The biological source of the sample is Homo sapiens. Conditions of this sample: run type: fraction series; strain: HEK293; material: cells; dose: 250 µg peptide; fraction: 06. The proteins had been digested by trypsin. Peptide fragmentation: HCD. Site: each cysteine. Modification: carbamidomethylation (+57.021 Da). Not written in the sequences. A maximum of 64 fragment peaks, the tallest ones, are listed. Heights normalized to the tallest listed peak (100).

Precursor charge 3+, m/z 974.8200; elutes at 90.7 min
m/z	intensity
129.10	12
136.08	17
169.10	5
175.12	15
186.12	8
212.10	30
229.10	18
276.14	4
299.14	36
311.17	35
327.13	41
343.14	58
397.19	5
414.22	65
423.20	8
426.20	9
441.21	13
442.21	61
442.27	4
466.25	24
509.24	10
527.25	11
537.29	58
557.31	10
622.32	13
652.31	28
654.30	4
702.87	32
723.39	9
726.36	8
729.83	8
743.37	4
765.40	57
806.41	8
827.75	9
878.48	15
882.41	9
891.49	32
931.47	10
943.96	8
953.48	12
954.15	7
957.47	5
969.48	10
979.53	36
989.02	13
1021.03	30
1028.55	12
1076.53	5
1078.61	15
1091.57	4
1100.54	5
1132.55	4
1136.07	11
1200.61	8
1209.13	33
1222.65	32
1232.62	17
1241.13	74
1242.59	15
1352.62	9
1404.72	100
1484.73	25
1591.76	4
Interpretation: MPNVPNTQPAIM[Oxidation]KPTEEHPAYTQIAK - probable
PTMs: oxidation on M12; Molecular formula: C128H204N34O40S2; Precursor mass error: -1.2 ppm; Explained intensity: 44%; Backbone bonds with an ion: 8 of 25; Source protein: Secretory carrier-associated membrane protein 1 (SCAMP1, O15126); Protein's organism: Homo sapiens; Residues whose order the peaks leave open: M1-P2, P5-Q8, P9-K13, P14-E17, P19-A20, Y21-K26
Assigned peaks: [(129.10, "y1-H2O"), (136.08, "immonium Y"), (229.10, "b2"), (311.17, "internal PNV"), (343.14, "b3"), (414.22, "a4"), (441.21, "internal PNTQ"), (442.21, "b4"), (442.27, "y4-NH3"), (557.31, "internal PAIM[Oxidation]K"), (723.39, "y6"), (882.41, "b8"), (891.49, "y8"), (953.48, "prec-CH4SO^3"), (989.02, "y18-CH4SO^2"), (1021.03, "y18^2"), (1028.55, "y9"), (1076.53, "y19-NH3^2"), (1100.54, "b20^2"), (1209.13, "y22-CH4SO^2"), (1232.62, "y22-NH3^2"), (1241.13, "y22^2"), (1484.73, "y13")]